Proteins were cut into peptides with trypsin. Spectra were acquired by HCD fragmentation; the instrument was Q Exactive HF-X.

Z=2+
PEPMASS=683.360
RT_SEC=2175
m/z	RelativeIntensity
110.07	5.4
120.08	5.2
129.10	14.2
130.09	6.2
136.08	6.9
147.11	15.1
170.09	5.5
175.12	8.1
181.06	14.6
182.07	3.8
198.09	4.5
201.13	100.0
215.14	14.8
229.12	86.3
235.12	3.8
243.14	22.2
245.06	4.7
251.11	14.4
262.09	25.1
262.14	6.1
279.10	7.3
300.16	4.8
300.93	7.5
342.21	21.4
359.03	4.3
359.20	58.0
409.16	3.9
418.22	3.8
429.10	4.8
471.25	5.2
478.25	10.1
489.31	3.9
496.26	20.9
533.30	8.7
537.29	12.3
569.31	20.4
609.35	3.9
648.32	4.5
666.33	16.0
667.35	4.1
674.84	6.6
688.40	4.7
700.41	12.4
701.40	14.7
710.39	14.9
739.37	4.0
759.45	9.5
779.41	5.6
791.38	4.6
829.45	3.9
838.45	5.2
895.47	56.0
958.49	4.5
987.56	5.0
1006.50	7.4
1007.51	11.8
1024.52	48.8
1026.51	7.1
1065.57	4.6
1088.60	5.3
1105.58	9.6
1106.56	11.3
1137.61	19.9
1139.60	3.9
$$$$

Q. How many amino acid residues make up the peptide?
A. Residues: 12.

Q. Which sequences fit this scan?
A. DIIEGQTIHPDK - 90%

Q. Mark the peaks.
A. 147.11 [y1 +K]; 262.14 [y2 +D]; 359.20 [y3 +P]; 496.26 [y4 +H]; 609.35 [y5 +I]; 710.39 [y6 +T]; 838.45 [y7 +Q]; 895.47 [y8 +G]; 1024.52 [y9 +E]; 1137.61 [y10 +I]; 569.31 [y10 2+]; 229.12 [b2 +DI]; 342.21 [b3 +I]; 129.10 [y1-H2O]; 130.09 [y1-NH3]; 478.25 [y4-H2O]; 739.37 [b7-H2O]; 201.13 [a2]; 674.84 [prec-NH3 2+]; 215.14 [int(TI)]; 235.12 [int(HP)]; 243.14 [int(IE)]; 300.16 [int(IEG)]; 110.07 [immonium H]
Further peaks fit a co-eluting peptide: NM[Oxidation]FEEPNQTIK/2 at m/z 683.83, with 262.09 [b2]; 409.16 [b3]; 489.31 [y4]; 700.41 [y6]; 829.45 [y7]; 958.49 [y8]